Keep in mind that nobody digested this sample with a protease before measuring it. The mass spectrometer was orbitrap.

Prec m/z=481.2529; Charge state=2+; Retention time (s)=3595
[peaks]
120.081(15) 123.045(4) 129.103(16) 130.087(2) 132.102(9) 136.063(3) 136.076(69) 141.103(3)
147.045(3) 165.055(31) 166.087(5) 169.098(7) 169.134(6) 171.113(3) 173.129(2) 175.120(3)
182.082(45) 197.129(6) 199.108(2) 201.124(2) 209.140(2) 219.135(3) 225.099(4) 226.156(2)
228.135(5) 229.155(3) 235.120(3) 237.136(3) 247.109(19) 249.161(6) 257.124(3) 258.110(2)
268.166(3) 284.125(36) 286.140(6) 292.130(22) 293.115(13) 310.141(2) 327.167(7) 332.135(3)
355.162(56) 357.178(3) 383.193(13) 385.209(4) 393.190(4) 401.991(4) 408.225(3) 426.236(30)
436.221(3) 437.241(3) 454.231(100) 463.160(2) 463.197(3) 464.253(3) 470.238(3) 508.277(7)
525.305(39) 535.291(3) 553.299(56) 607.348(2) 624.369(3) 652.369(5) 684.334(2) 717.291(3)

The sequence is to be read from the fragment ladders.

A precursor at m/z 481.2529 with charge 2+ means a neutral mass of 960.491 Da.

From a start of water plus a proton (19.018), the y ions read from the C-terminal end:
y1 182.082: +163.064 = Y
y2 310.141: +128.059 = Q
y4 508.277: +198.136 = a gap consistent with V + V
The whole peptide (MH+) lies 453.22 above the last y ion, matching an unassigned stretch

b series read N-terminus first; origin at a proton (1.007):
b2 197.129: +196.122 = possibly P + V (order not shown)
b3 268.166: +71.037 = A
b4 383.193: +115.027 = D
b5 454.231: +71.038 = A
b6 553.299: +99.068 = V
b7 652.369: +99.070 = V
How far from the last b ion to MH+ minus water? 291.12 = possibly Q + Y (order not shown)

These singly charged ions give only part of the sequence: <196.122>ADAVVQY.

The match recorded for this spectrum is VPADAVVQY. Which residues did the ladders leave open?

- VP: calculated 196.121, observed 196.122
The whole peptide comes to 960.492 Da, against 960.491 measured.

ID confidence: 99%
Fragment annotation:
  136.076 imm. Y
  141.103 internal PA-28
  169.098 internal PA
  169.134 a2
  171.113 internal AV
  182.082 y1
  197.129 b2
  228.135 internal VQ
  258.110 internal ADA
  268.166 b3
  284.125 internal PAD
  286.140 internal DAV
  292.130 y2-18
  293.115 y2-17
  310.141 y2
  355.162 internal PADA
  357.178 internal ADAV
  383.193 b4
  385.209 internal DAVV
  426.236 a5
  436.221 b5-18
  454.231 b5
  508.277 y4
  525.305 a6
  535.291 b6-18
  553.299 b6
  624.369 a7
  652.369 b7